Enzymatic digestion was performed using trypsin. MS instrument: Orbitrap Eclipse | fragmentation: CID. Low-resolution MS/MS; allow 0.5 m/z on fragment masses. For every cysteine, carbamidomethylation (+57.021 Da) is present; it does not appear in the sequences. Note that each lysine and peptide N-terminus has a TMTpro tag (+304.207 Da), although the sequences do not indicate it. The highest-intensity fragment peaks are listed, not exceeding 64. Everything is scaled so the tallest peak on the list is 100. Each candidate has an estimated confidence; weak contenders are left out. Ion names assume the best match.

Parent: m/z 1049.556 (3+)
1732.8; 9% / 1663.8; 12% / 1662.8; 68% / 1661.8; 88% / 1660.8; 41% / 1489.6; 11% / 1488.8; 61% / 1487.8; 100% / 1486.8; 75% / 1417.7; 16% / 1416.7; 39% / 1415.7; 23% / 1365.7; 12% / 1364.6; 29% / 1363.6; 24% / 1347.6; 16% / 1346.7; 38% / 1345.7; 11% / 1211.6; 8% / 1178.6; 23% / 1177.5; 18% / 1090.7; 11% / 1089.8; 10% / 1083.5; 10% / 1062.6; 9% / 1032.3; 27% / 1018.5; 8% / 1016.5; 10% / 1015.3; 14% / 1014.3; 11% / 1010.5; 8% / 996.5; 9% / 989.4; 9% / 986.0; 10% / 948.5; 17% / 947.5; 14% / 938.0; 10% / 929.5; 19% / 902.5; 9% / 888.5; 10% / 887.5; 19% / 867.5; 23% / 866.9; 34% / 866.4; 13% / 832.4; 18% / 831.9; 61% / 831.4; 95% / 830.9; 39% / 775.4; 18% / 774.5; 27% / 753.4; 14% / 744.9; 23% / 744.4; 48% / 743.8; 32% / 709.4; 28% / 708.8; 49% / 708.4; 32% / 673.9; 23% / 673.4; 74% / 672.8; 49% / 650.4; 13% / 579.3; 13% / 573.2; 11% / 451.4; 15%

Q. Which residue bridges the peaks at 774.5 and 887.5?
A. They sit 113.0 apart, and that matches leucine or isoleucine (L/I) (residue mass 113.1).

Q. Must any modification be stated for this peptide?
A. None to report.

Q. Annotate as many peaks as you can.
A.
- 451.4: y1 +K
- 579.3: y2 +Q
- 650.4: y3 +A
- 947.5: y6 +PEA
- 1062.6: y7 +D
- 1177.5: y8 +D
- 1363.6: y9 +W
- 1660.8: y12 +PSL
- 831.4: y12²⁺
- 866.9: y13²⁺ +A
- 938.0: y15²⁺ +AA
- 774.5: b5
- 887.5: b6 +L
- 672.8: b10²⁺
- 1415.7: b11 +A
- 708.4: b11²⁺
- 1486.8: b12 +A
- 744.4: b12²⁺
- 986.0: b16²⁺
- 929.5: y6-H2O
- 1345.7: y9-H2O
- 1346.7: y9-NH3
- 888.5: b6 isotope
- 1347.6: y9-NH3 isotope

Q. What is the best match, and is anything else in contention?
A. ADIAVLEEQAAAPSLWDDPEAAQK (confident)

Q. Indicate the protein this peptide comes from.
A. Peptide chain release factor 2 (prfB, A0ABY3WTM0), residues 31 to 54.

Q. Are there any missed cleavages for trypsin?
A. No missed sites.